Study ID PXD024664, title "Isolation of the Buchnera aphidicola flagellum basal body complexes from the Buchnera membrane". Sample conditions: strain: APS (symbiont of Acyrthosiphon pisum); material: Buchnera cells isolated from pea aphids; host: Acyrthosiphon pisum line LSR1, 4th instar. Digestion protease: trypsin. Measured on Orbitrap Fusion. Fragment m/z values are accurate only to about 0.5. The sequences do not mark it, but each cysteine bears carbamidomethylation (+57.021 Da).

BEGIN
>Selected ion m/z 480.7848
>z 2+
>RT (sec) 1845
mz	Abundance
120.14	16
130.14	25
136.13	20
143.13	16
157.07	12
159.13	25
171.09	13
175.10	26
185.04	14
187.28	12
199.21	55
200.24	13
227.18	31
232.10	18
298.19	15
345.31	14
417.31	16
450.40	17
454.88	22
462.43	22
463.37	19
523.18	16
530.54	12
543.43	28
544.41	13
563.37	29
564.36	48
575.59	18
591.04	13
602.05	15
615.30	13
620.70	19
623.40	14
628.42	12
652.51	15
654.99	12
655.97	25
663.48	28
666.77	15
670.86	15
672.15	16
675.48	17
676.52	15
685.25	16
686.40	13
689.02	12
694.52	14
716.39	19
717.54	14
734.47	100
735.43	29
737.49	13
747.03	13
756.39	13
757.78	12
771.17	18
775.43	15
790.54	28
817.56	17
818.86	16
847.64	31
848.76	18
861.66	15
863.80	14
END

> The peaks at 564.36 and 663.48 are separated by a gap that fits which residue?
Delta = 99.12; match: valine (V) (residue mass 99.07).

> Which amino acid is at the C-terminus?
Arginine, i.e. R.

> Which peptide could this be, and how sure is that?
#1 LLAVFQNR - 0.99

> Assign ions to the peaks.
y6 at 734.47, a2 at 199.21, y4 at 564.36, y7 at 847.64, b2 at 227.18, y6 iso1 at 735.43, y5 at 663.48, y1 at 175.10, y7 iso1 at 848.76, F immonium at 120.14, y3 at 417.31, b3 at 298.19, y1-H2O at 157.07